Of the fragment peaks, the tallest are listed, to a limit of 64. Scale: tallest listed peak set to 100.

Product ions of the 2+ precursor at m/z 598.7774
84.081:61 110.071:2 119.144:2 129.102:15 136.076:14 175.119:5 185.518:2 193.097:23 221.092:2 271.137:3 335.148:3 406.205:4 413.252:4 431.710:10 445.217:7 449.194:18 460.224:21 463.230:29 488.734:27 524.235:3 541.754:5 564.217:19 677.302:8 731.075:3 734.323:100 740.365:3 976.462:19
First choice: GYK(+114.04)GLDNC(+57.02)R (0.99)
Calculated monoisotopic mass: 1195.5404 Da
Precursor mass error: -0.1 ppm
Observed mass: 1195.540 Da
Peak assignments: {"y6": 734.323, "b3": 463.230, "y7++": 488.734, "a2": 193.097, "y4": 564.217, "y7": 976.462, "y3": 449.194, "imm. Y": 136.076, "b7++": 431.710, "y5": 677.302, "b3-H2O": 445.217, "y1": 175.119, "int YK(+114.04)": 406.205, "int K(+114.04)GL": 413.252, "y2": 335.148, "b2": 221.092}

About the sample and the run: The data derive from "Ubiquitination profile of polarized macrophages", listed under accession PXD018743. Organism: Mus musculus. Digest: trypsin. Note that the data were acquired on Q Exactive with HCD fragmentation.